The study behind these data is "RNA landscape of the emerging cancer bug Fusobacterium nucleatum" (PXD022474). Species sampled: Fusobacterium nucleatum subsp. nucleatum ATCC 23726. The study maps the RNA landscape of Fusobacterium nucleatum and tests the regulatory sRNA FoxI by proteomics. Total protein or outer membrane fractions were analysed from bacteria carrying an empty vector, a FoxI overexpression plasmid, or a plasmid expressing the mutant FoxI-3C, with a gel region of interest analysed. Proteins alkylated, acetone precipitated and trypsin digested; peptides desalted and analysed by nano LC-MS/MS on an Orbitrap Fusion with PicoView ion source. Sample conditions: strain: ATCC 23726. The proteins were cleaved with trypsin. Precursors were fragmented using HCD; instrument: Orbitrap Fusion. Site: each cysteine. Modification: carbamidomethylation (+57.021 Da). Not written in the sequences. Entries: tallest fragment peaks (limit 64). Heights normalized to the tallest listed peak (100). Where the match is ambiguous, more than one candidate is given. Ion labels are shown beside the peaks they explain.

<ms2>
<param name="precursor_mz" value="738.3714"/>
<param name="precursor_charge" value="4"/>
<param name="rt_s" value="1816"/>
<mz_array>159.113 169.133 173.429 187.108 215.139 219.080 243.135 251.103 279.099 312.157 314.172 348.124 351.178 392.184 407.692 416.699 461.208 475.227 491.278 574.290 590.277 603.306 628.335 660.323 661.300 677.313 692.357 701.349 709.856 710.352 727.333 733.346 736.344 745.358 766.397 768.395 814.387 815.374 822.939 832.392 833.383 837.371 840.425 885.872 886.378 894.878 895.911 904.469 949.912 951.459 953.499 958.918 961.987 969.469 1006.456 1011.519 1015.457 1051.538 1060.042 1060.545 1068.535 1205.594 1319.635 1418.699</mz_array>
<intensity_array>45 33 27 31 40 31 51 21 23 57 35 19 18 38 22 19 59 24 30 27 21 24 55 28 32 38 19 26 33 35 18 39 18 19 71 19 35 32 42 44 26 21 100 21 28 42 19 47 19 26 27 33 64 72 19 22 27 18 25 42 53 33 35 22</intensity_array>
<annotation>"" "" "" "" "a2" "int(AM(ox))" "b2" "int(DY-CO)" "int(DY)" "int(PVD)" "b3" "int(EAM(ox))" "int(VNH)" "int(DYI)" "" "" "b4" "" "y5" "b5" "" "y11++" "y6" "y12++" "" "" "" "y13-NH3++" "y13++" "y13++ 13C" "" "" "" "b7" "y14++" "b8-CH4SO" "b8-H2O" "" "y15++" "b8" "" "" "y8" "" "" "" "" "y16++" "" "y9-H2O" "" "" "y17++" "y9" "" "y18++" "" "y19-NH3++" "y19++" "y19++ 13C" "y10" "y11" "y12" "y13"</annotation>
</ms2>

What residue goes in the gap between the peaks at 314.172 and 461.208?
The two peaks differ by 147.036; this matches methionine (M) with oxidation, residue mass 147.035.

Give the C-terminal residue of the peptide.
Lysine (K)

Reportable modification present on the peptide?
Yes: oxidation on M4.

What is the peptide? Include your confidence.
IEAM(ox)IGNSPVDYIIVNHVEPDHSGSIK
Assignment confidence: near certain

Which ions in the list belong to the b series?
b2, b3, b4, b5, b7 and b8.

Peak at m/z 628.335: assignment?
It is y6 at m/z 628.335: the last 6 residues (HSGSIK), charge 1+.

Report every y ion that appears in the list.
y5, y6, y8, y9, y10, y11, y12, y13, y14, y15, y16, y17, y18 and y19.

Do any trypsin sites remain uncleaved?
None were missed.